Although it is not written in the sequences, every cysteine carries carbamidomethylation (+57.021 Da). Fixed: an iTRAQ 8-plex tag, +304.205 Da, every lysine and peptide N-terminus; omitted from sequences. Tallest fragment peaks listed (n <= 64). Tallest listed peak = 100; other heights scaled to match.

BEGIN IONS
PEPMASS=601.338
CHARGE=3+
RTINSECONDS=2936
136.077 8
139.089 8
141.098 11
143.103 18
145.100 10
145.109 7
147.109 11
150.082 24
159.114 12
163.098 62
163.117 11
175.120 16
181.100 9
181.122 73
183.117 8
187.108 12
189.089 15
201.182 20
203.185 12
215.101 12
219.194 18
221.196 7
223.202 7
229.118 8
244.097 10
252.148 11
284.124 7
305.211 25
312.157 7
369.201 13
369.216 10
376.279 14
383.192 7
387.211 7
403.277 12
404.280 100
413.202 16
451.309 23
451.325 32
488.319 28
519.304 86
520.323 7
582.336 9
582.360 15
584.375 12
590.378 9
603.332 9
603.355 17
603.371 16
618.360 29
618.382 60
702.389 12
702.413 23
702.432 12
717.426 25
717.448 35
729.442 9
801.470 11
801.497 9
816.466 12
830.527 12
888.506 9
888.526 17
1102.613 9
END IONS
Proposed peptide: VDVVLNEFMK
Match probability: 99%
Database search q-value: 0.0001
Interpreted peaks: 305.211 whole tag, 376.279 a1, 404.280 b1, 451.325 y1, 519.304 b2, 582.360 y2, 590.378 a3, 618.382 b3, 717.448 b4, 830.527 b5

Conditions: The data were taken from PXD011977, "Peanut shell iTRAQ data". Sample species: Arachis hypogaea. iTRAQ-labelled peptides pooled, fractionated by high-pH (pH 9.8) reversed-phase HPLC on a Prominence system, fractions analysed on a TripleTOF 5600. Sample details: run type: fraction series; material: shell; extract: high-pH reversed-phase peptide fraction; itraq channels: mixed treatment conditions. Proteolysis: trypsin. Tandem mass spectra were obtained on TripleTOF 5600.